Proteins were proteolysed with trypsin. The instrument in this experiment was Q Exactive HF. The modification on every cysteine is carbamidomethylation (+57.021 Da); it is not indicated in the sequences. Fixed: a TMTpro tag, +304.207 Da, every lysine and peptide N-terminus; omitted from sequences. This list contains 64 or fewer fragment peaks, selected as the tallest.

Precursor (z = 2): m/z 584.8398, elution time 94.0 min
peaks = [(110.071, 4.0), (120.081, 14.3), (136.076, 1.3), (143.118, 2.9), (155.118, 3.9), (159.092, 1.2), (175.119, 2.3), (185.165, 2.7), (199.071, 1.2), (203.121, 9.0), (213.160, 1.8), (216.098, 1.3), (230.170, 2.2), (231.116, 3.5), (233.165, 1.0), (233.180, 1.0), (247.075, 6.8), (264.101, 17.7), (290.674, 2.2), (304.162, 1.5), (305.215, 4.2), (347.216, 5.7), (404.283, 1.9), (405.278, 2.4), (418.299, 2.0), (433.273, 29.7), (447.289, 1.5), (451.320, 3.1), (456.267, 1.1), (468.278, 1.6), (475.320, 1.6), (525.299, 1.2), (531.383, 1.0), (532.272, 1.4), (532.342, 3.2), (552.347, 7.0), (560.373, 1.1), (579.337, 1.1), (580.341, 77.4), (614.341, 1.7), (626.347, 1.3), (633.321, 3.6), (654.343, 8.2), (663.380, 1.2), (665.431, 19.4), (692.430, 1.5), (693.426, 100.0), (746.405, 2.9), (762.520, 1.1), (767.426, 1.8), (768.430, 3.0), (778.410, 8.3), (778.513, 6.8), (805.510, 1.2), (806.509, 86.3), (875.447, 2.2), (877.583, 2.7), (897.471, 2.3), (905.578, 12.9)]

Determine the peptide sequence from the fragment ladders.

Precursor neutral mass is 1167.665 Da (m/z 584.8398, charge state 2+).

b series, N-terminal end first, starting from the mass of a proton (1.007):
b1 433.273: +432.266 = Q with the terminal +304.21
b2 580.341: +147.068 = F
b3 693.426: +113.085 = L/I
b4 806.509: +113.083 = L/I
b5 905.578: +99.069 = V
From the last b ion up to MH+ less water: 245.08 = a gap, perhaps M + N

Partial sequence: QFLLV[245.08]. L = Leu or Ile.

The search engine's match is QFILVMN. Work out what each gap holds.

245.08 = MN (calculated 245.083)
Whole peptide: calculated 1167.665 Da, measured 1167.665.

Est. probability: 0.90
Fragment assignments: y2 = 264.101, b1 = 433.273, b2 = 580.341, b3 = 693.426, b4 = 806.509, b5 = 905.578, y2-NH3 = 247.075, a1 = 405.278, a2 = 552.347, a3 = 665.431, a4 = 778.513, a5 = 877.583, int LV-CO = 185.165, int VM-CO = 203.121, int LV = 213.160, int VM = 231.116, Imm-F = 120.081, whole tag = 305.215